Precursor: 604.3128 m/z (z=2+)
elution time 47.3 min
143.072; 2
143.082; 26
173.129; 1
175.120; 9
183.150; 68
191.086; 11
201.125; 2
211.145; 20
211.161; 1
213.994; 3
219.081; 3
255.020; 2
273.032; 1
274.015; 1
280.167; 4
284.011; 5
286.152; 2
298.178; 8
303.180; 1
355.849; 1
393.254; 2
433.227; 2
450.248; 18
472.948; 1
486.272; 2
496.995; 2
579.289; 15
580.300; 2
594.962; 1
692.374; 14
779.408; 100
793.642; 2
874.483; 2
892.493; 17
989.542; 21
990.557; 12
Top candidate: SMPISIEFQR [near certain]
Formula: C53H86N14O16S; Explained intensity: 83%; From protein: Protein lin-9 homolog (LIN9, Q5TKA1); Species: Homo sapiens; Neutral mass: 1206.611 Da
Matched peaks:
m/z 173.129: int IS-CO
m/z 175.120: y1
m/z 183.150: int PI-CO
m/z 191.086: a2
m/z 201.125: int IS
m/z 211.145: int PI
m/z 219.081: b2
m/z 280.167: int PIS-H2O
m/z 286.152: y2-NH3
m/z 298.178: int PIS
m/z 303.180: y2
m/z 433.227: y3-NH3
m/z 450.248: y3
m/z 486.272: y8-H2O(2+)
m/z 579.289: y4
m/z 692.374: y5
m/z 779.408: y6
m/z 874.483: y7-H2O
m/z 892.493: y7
m/z 989.542: y8

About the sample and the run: Sample species: Homo sapiens. The experiment used HCD for fragmentation.